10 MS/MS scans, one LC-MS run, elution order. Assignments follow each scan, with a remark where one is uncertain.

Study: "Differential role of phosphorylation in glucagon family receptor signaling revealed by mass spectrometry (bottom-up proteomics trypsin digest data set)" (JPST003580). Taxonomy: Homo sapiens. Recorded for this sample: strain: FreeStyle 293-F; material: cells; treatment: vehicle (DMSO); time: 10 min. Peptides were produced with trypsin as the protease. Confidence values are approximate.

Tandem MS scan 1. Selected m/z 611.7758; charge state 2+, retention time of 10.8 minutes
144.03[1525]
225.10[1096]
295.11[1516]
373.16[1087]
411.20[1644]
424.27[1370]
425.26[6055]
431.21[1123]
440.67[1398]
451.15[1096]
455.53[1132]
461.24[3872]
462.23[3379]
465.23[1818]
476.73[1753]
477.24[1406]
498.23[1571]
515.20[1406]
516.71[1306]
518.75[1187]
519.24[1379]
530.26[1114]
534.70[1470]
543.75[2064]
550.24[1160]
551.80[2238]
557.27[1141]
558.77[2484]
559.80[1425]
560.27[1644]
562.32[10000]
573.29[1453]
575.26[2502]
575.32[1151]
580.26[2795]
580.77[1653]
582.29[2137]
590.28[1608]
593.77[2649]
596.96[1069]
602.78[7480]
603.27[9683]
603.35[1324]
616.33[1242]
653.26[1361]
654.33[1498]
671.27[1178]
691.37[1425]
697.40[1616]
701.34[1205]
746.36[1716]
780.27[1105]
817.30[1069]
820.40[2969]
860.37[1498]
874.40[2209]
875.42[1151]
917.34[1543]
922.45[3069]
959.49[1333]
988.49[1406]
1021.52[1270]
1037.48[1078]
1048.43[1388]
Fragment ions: 425.26 is y3; 562.32 is y4; 691.37 is y5; 820.40 is y6; 461.24 is y7++; 518.75 is y8++; 1048.43 is b8; 780.27 is b6-H2O; 917.34 is b7-H2O; 602.78 is prec-H2O++; 603.27 is prec-NH3++
Best hit: [Carbamidomethyl]-EDTEEHHLR (0.70); else E[Carbamidomethyl]DTEEHHLR (0.15)
The peaks do not settle the modification site.

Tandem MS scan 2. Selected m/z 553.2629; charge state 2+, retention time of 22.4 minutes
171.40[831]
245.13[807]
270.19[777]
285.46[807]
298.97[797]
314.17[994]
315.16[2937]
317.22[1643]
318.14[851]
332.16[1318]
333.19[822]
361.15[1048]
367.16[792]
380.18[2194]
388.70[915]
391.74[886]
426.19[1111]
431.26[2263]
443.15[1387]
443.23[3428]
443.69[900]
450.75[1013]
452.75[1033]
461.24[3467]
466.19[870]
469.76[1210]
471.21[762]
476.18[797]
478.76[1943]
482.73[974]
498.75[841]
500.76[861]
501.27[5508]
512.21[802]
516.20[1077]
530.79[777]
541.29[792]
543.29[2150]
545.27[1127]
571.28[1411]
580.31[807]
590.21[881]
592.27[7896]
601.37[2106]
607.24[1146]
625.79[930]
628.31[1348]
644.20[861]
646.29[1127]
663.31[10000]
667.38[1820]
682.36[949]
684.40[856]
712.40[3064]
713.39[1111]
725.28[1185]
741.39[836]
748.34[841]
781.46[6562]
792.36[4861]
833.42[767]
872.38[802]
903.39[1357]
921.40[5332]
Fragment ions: 461.24 is y3; 592.27 is y4; 663.31 is y5; 332.16 is y5++; 792.36 is y6; 921.40 is y7; 314.17 is b3; 443.23 is y3-H2O; 646.29 is y5-NH3; 903.39 is y7-H2O
Best hit: ALEEAME[Carbamidomethyl]QK (0.35); else ALEEAMEQK[Carbamidomethyl] (0.25); else another sequence or form (0.40)
The peaks do not settle the modification site.

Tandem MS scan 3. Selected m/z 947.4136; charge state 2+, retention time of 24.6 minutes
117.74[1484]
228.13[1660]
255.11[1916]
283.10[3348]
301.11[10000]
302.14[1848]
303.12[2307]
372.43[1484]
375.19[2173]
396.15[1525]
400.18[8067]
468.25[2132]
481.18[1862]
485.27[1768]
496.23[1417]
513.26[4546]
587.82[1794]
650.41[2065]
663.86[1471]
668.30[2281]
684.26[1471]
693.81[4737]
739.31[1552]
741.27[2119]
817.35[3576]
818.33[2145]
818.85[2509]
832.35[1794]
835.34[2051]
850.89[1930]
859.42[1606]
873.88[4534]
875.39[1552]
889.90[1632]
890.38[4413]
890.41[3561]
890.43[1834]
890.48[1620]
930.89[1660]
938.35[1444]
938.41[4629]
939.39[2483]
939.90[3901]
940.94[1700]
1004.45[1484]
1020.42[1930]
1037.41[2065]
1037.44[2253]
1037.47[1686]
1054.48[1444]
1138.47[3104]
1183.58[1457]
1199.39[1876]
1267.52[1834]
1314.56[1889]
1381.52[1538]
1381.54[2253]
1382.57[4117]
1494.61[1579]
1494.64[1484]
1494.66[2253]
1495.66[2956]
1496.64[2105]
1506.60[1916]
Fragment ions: 1037.44 is y8; 1138.47 is y9; 1267.52 is y10; 1381.54 is y11; 1494.64 is y12; 889.90 is y15++; 301.11 is b3; 400.18 is b4; 513.26 is b5; 817.35 is b14++; 873.88 is b15++; 739.31 is y12-NH3++; 283.10 is b3-H2O; 1054.48 is b10-H2O; 693.81 is b12-NH3++; 938.41 is prec-H2O++
Best hit: DGQVINETSQH[Carbamidomethyl]HDDLE (0.30); else DGQVINETSQHH[Carbamidomethyl]DDLE (0.30); else DGQVINETSQHHD[Carbamidomethyl]DLE (0.05); else DGQVINETSQHHDD[Carbamidomethyl]LE (0.05); else another sequence or form (0.30)
The peaks do not settle the modification site.

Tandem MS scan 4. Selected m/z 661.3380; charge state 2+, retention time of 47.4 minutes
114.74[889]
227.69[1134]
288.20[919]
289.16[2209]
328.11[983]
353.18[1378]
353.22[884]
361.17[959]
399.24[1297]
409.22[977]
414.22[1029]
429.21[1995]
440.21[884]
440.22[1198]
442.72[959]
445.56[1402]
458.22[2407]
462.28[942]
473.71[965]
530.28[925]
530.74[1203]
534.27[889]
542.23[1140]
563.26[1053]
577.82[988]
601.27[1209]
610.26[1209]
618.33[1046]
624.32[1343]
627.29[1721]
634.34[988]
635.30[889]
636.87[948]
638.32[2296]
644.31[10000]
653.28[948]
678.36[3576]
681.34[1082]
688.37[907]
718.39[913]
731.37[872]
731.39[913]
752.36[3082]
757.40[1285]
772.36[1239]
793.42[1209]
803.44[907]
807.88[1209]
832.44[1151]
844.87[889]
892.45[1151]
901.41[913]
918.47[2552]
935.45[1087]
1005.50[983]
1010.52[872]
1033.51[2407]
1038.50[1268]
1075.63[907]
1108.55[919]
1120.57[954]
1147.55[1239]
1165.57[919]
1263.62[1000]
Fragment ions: 289.16 is y2; 678.36 is y5; 1108.55 is y9; 644.31 is b5; 757.40 is b6; 1033.51 is b8; 1147.55 is b9; 627.29 is b5-NH3
Best hit: [Carbamidomethyl]-RAPFDLFENR (0.15); else RAPFD[Carbamidomethyl]LFENR (0.15); else another sequence or form (0.70)
The peaks do not settle the modification site.

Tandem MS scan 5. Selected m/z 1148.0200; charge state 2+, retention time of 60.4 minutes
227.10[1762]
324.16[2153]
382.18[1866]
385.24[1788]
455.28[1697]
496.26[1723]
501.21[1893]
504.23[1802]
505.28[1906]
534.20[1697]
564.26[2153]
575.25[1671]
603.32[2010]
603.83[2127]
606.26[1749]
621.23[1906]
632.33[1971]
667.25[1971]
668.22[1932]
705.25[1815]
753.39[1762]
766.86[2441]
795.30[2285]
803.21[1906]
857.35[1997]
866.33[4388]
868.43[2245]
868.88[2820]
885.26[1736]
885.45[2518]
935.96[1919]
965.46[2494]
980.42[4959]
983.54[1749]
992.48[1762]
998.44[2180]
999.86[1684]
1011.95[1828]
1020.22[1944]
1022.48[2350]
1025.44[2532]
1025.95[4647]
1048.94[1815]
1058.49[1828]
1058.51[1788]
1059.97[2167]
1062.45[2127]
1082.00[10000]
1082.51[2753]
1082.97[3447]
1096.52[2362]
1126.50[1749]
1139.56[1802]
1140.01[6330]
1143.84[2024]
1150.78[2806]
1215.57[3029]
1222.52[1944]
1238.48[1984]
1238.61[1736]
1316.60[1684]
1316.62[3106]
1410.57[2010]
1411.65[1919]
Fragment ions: 885.45 is y7; 1215.57 is y11; 1316.60 is y12; 965.46 is y17++; 795.30 is b6; 866.33 is b7; 1410.57 is b13; 1025.44 is b18++; 1082.00 is b19++; 868.43 is y7-NH3; 1062.45 is b9-H2O; 501.21 is int(NWEA); 753.39 is int(PEHYLI); 1025.95 is b18++ M+1
Best hit: YSDNWEAITGTGDPEHYLIN (0.75); else another sequence or form (0.25)

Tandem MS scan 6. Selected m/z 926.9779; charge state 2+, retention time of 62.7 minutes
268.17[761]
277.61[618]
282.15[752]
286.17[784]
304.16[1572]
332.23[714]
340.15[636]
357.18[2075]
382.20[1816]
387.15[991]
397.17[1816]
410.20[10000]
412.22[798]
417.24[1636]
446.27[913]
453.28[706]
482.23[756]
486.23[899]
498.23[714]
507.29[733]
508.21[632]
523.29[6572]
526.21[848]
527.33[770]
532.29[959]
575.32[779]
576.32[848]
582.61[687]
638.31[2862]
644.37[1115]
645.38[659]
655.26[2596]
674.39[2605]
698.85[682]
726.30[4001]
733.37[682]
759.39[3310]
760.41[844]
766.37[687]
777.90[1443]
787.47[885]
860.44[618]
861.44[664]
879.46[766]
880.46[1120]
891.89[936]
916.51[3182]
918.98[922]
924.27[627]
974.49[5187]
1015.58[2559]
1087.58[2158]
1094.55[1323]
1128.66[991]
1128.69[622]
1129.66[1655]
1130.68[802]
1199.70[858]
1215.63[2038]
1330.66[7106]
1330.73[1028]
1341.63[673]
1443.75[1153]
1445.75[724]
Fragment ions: 304.16 is y2; 417.24 is y3; 644.37 is y5; 759.39 is y6; 860.44 is y7; 974.49 is y8; 1087.58 is y9; 1215.63 is y10; 1330.66 is y11; 1443.75 is y12; 282.15 is b3; 410.20 is b4; 523.29 is b5; 638.31 is b6; 766.37 is b7; 879.46 is b8; 1094.55 is b10; 777.90 is y13-NH3++; 861.44 is b8-H2O; 357.18 is int(QID)
Best hit: AN[Ammonia-loss]LQIDQINTDLNLER (0.70); else another sequence or form (0.30)

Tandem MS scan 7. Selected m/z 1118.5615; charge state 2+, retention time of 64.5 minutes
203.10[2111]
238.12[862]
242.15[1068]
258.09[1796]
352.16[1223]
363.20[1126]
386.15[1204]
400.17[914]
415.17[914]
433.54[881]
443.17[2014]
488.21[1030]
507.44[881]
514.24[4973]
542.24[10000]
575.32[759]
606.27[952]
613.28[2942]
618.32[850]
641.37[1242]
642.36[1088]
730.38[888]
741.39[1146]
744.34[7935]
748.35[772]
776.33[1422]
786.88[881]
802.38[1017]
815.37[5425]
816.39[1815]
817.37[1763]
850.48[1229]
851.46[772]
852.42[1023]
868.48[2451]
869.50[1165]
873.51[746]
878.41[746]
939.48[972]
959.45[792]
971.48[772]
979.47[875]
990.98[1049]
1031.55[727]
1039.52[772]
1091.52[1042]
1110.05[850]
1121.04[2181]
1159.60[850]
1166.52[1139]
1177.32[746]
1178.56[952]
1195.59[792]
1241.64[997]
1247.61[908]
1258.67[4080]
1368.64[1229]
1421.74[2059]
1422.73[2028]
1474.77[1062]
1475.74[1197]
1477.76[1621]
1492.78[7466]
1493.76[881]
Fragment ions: 203.10 is y2; 744.34 is y8; 815.37 is y9; 1091.52 is y11; 1368.64 is y13; 641.37 is b7; 868.48 is b9; 1031.55 is b10; 1258.67 is b12; 1421.74 is b13; 1492.78 is b14; 850.48 is b9-H2O; 851.46 is b9-NH3; 1241.64 is b12-NH3; 1474.77 is b14-H2O; 1475.74 is b14-NH3; 1110.05 is prec-NH3++; 400.17 is int(APC[Carbamidomethyl]A); 443.17 is int(PC[Carbamidomethyl]AGG); 542.24 is int(PC[Carbamidomethyl]AGGV)
Best hit: IVGNSGLNIYNLYAPC[Carbamidomethyl]AGGVPS (0.90)
PTMs: carbamidomethylation on C16 | Formula: C99H154N26O31S | Monoisotopic mass: 2235.0994 Da | Bond coverage: 8 of 21 | Organism: Homo sapiens

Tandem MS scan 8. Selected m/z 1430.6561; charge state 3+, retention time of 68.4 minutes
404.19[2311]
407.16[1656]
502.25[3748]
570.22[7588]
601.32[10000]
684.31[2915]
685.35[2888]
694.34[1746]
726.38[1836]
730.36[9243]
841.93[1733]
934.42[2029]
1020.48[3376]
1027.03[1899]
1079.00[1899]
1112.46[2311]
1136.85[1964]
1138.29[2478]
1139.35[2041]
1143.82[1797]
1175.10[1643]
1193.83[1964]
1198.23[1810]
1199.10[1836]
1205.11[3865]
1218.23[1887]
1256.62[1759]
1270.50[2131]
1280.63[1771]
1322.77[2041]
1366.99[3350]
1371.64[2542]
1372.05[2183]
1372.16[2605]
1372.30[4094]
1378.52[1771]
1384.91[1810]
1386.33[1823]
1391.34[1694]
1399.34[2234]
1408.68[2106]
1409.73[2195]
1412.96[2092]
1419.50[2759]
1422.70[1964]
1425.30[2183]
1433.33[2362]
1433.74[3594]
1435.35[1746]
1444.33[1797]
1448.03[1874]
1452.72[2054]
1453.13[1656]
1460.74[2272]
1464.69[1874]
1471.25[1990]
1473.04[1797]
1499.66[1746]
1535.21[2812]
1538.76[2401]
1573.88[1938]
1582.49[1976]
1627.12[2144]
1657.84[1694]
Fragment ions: 407.16 is y3; 570.22 is y4; 1112.46 is y9; 502.25 is b5; 601.32 is b6; 730.36 is b7; 1027.03 is b19++; 1199.10 is b22++; 1256.62 is b23++; 1371.64 is b25++
Best hit: VSDTVVEPYNATLSVHQLVENTDETYC[Carbamidomethyl]IDNEALYDIC[Carbamidomethyl] (0.90)
PTMs: carbamidomethylation on C27 and carbamidomethylation on C37 | Formula: C184H281N45O69S2 | Monoisotopic mass: 4288.9304 Da | Bond coverage: 10 of 36

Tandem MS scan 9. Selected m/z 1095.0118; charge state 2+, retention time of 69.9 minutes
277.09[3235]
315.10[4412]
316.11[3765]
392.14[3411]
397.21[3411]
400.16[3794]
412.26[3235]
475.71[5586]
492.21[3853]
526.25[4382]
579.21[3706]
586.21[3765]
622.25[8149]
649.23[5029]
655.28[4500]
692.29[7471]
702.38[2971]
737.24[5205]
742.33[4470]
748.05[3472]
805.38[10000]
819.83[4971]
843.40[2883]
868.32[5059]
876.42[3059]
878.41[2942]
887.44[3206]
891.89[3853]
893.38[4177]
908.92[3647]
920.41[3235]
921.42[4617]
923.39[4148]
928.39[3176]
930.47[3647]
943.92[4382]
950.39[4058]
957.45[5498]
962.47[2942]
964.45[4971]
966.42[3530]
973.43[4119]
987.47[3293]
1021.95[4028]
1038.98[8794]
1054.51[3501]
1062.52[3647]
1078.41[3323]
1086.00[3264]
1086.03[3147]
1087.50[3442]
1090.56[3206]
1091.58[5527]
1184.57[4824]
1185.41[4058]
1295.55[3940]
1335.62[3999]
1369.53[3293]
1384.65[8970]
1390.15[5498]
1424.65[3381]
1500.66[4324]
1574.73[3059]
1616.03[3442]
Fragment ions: 397.21 is y3; 742.33 is y6; 1184.57 is y10; 1384.65 is y12; 492.21 is b4; 692.29 is b6; 805.38 is b7; 876.42 is b8; 1086.00 is prec-H2O++
Best hit: [Carbamidomethyl]-TAFDEAIAELDTLSEESYK (0.35); else another sequence or form (0.65)

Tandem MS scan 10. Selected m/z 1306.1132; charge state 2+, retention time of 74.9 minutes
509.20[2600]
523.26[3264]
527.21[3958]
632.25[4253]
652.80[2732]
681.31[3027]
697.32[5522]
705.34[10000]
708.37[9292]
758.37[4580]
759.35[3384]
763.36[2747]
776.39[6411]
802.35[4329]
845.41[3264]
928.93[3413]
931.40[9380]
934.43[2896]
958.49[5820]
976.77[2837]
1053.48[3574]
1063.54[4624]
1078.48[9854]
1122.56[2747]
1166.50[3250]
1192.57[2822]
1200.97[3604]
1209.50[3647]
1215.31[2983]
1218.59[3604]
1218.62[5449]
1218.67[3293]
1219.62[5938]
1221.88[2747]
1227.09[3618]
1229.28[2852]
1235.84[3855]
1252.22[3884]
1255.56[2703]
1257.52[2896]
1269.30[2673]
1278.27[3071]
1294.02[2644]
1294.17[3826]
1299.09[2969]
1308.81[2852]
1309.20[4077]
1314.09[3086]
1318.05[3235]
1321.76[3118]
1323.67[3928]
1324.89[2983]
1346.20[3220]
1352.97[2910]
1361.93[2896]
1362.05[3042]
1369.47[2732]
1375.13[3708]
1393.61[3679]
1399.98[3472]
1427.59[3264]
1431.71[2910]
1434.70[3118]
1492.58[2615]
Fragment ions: 632.25 is y5; 802.35 is y7; 931.40 is y8; 1078.48 is y9; 1393.61 is y12; 705.34 is b7; 776.39 is b8; 1218.62 is b12; 758.37 is b8-H2O; 759.35 is b8-NH3; 845.41 is b9-H2O; 958.49 is b10-H2O; 527.21 is int(DFYT); 1219.62 is b12 M+1
Best hit: TLSSSTQASLEIDSLFEGIDFYTS (0.90)
PTMs: none | Formula: C115H175N25O44 | Monoisotopic mass: 2610.2225 Da | Bond coverage: 7 of 23 | Organism: Homo sapiens